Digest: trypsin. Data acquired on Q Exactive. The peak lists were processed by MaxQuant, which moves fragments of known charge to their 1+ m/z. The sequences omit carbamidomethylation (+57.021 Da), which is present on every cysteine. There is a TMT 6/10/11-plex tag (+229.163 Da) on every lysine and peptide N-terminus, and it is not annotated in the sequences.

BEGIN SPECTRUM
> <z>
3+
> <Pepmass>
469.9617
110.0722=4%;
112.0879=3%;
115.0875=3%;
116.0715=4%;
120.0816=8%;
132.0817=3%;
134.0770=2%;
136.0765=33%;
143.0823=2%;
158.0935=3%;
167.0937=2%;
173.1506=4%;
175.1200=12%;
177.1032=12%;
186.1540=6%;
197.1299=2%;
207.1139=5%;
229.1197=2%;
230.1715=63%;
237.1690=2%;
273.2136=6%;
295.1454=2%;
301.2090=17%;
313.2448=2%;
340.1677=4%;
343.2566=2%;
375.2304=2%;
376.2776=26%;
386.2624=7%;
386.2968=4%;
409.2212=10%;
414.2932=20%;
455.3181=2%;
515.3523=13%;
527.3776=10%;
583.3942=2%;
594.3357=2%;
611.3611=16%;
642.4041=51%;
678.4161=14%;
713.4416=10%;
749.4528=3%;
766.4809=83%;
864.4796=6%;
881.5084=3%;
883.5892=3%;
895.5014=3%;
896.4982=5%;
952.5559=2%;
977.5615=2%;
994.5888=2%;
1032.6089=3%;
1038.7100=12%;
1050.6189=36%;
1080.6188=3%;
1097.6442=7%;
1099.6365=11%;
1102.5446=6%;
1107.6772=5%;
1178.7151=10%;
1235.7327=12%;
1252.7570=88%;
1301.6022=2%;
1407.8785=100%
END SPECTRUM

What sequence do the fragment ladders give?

Precursor neutral mass is 1406.863 Da (m/z 469.9617, charge state 3+).

y series, C-terminal end first, starting from the mass of water plus a proton (19.018):
y1 376.2776: +357.2598 = K(+229.16)
y ion 766.4809: +390.2033 = an open gap
y ion 881.5084: +115.0275 = D
y ion 994.5888: +113.0804 = L/I
y ion 1107.6772: +113.0884 = L/I
Beyond the last y ion, up to the whole peptide (MH+): 300.19 = A with the terminal +229.16

The b-ion series, read from the N-terminus, with a start of 1.007 (one proton):
b1 301.2090: +300.2017 = A with the terminal +229.16
b2 414.2932: +113.0842 = L/I
b3 527.3776: +113.0844 = L/I
b4 642.4041: +115.0265 = D
b5 713.4416: +71.0375 = A
b7 1032.6089: +319.1673 = a gap consistent with R + Y
Subtract the last b ion from the whole peptide (MH+, less water): 357.25 = K(+229.16)

These steps get as far as ALLDA[gap 319.1673]K, leaving the gaps open. L = Leu or Ile.

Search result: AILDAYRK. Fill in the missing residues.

- YR: calculated 319.164, observed 319.1673
Its calculated mass is 1406.865 Da, and the precursor gives 1406.863.

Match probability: 99%
Assignments:
376.2776: y1
766.4809: y4
881.5084: y5
994.5888: y6
1107.6772: y7
301.2090: b1
414.2932: b2
527.3776: b3
642.4041: b4
713.4416: b5
1032.6089: b7
515.3523: y2-NH3
678.4161: y3-NH3
749.4528: y4-NH3
375.2304: y4-NH3++
864.4796: y5-NH3
977.5615: y6-NH3
273.2136: a1
386.2968: a2
1407.8785: prec
112.0879: immonium R-NH3
136.0765: immonium Y
230.1715: whole tag